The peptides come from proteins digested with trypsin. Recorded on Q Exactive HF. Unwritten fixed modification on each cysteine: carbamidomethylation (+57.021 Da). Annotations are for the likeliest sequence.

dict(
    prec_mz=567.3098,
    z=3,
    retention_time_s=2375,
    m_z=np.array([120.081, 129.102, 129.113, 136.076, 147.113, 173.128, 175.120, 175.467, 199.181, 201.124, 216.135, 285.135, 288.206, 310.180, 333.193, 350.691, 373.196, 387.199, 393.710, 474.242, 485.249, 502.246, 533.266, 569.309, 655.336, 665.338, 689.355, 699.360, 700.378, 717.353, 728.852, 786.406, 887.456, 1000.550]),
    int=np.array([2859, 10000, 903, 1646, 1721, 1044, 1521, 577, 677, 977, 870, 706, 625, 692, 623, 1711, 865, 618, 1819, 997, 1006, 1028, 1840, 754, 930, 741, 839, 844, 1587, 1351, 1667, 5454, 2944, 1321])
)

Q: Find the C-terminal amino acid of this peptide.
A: R = arginine.

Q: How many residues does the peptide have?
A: 15 amino acid residues.

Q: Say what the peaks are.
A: 175.12 is y1 +R, 288.21 is y2 +I, 689.36 is y6, 786.41 is y7 +P, 393.71 is y7++, 887.46 is y8 +T, 1000.55 is y9 +I, 569.31 is y10++ +H, 216.14 is b2 +SK, 700.38 is b6, 350.69 is b6++, 173.13 is int(SL-CO), 201.12 is int(SL), 285.14 is int(FH), 485.25 is int(SLFH), 120.08 is F immonium, 129.11 is R immonium

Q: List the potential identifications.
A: SKSLFHITPGSEQIR
Estimated confidence: very strong, 99%

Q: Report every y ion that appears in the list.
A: y1, y2, y6, y7, y8, y9 and y10.